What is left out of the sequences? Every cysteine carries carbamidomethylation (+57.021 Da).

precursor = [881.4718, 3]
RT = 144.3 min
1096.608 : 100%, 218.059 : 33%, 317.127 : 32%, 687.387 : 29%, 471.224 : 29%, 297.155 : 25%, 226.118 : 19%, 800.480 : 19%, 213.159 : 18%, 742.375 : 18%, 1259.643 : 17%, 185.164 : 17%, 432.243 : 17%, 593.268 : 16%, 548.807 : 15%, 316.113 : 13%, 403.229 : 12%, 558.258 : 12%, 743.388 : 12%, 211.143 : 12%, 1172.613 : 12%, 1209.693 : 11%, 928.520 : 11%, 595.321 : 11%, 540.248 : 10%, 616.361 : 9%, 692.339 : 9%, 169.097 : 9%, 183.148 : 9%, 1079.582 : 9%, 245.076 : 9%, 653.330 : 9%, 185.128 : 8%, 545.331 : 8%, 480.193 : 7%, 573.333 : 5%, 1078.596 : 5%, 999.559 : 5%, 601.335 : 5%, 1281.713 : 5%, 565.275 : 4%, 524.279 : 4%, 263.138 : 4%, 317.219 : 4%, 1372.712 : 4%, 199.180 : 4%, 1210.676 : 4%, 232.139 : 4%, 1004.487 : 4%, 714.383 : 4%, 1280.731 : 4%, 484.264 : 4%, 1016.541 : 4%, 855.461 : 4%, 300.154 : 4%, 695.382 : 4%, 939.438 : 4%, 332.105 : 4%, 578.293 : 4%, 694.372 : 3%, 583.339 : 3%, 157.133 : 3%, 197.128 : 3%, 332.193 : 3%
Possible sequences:
#1 GCVYLVPLMESLALPAQINAVANAK (confidence 99%)
Modified residues: only the fixed ones; Elemental formula: C118H196N30O34S2; Theoretical neutral mass: 2641.3972 Da; Precursor error: -1.4 ppm; Backbone bonds with an ion: 13 of 24; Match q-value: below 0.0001; Protein: 2''-deoxycytidine 5''-triphosphate deaminase-like protein (SPO2498, Q5LQJ2); Residues: 81-105
Peak identities:
LA-CO internal 157.133
PA internal 169.097
PL-CO internal 183.148
LA internal 185.128
VP internal 197.128
PL internal 211.143
b2 218.059
VY internal 263.138
PAQ internal 297.155
b3 317.127
y3 332.193
y4 403.229
PLME internal 471.224
b4 480.193
PAQIN internal 524.279
y11 2+ 548.807
PLMES internal 558.258
a5 565.275
y6 573.333
b5 593.268
PAQINA internal 595.321
b6 692.339
y9 928.520
y10 999.559
y11-NH3 1079.582
y11 1096.608
y12 1209.693
y13 1280.731
Probable second peptide in the scan: LVEAGIGSFAALAALSDEQIAAIDAVK (3+), giving b2 213.159, y3 317.219, y4 432.243, y5 545.331, y6 616.361, b11 1016.541, y11 1172.613, y12 1259.643

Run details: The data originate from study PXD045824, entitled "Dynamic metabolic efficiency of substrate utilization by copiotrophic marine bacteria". The study covers Alteromonas macleodii and Ruegeria pomeroyi DSS-3. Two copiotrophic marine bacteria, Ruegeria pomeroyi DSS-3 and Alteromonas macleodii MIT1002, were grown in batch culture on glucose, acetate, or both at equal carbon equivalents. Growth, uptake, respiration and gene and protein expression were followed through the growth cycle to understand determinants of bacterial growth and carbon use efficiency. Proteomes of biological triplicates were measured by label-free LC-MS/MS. Sample conditions: strain: DSS-3; material: cells; medium: acetate. Protein digestion was performed with trypsin. The instrument used was Orbitrap Fusion.